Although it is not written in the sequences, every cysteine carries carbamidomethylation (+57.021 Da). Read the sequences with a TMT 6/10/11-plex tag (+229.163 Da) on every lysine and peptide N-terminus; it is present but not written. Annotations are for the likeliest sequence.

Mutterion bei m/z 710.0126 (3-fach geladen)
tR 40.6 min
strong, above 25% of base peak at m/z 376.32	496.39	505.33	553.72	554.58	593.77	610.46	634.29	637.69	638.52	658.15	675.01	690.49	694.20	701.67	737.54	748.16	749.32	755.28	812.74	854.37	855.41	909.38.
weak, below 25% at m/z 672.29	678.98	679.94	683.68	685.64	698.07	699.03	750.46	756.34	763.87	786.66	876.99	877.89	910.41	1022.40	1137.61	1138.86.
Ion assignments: 376.32 [y1]; 496.39 [b6²⁺]; 505.33 [y2]; 553.72 [b7²⁺]; 610.46 [b8²⁺]; 634.29 [y3]; 637.69 [y8²⁺]; 690.49 [b9²⁺]; 748.16 [b10²⁺]; 749.32 [y4]; 750.46 [y4 isotope]; 755.28 [b4]; 756.34 [b4 isotope]; 812.74 [b11²⁺]; 854.37 [b5]; 855.41 [b5 isotope]; 876.99 [b12²⁺]; 909.38 [y5]; 910.41 [y5 isotope]; 1022.40 [y6]; 1137.61 [y7]
What it could be:
  CFAFVHDLCDEEK, near certain, 99%
Mods: only the fixed ones | Elemental formula: C88[13C]8H144N20[15N]2O28S2 | Theoretical neutral mass: 2127.0171 Da | Mass error: -0.5 ppm | Matched intensity: 59% | Backbone bonds with an ion: 9 of 12 | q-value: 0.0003 | Order taken from the database: C1-F4

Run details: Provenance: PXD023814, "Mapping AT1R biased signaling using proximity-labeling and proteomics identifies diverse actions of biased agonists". This one is from Homo sapiens. Sample details: material: cells (streptavidin-enriched proximity-labeled proteins); genotype: doxycycline-inducible AT1R-APEX overexpression; extract: biotin-streptavidin enrichment; method: TMT multiplexed labeling, Orbitrap. Protease for the digest: trypsin. Ions fragmented via CID. Fragment tolerance: 0.5 m/z.